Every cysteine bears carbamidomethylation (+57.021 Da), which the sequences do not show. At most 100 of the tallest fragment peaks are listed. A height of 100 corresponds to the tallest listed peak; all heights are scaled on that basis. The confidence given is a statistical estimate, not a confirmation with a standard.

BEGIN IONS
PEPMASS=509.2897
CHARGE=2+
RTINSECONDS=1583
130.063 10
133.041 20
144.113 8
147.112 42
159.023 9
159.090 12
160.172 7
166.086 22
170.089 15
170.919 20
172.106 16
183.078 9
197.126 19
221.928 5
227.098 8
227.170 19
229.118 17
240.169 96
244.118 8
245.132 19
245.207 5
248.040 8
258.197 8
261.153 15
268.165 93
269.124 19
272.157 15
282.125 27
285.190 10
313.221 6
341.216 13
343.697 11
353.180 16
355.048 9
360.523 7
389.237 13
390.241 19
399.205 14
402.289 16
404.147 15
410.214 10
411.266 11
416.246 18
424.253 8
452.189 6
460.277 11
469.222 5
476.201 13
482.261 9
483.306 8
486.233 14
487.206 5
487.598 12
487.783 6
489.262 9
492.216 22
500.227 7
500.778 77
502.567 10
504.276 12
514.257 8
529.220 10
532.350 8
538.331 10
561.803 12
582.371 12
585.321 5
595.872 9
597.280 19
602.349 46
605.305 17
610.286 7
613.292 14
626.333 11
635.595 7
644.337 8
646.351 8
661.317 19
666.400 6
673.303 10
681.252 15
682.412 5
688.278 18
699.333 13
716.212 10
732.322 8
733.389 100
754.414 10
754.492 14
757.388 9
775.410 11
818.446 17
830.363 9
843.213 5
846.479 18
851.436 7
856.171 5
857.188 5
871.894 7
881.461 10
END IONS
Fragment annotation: y1 +K = 147.112, y2 +N = 261.153, y4 +DL = 489.262, y4²⁺ = 245.132, y5 +L = 602.349, y6 +M = 733.389, y7 +L = 846.479, b1 +[Carbamyl]-K = 172.106, b2 +L = 285.190, b5 +MLD = 644.337, y5-NH3 = 585.321, b2-NH3 = 268.165, b3-NH3 = 399.205, b5-H2O = 626.333, a1 = 144.113, prec-NH3²⁺ = 500.778
Leading candidate: [Carbamyl]-KLMLDLNK (80%); alternatively K[Carbamyl]LMLDLNK (10%)
These differ only in where the modification sits.
Protein match: Trifunctional enzyme subunit beta, mitochondrial (HADHB, P55084); Residues: 181-188; Measured neutral mass: 1016.565 Da

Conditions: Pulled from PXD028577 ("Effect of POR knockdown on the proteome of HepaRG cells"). Sample source (organism): Homo sapiens. Cleaved with trypsin. Measurements were performed with 6550 iFunnel Q-TOF LC/MS as the instrument.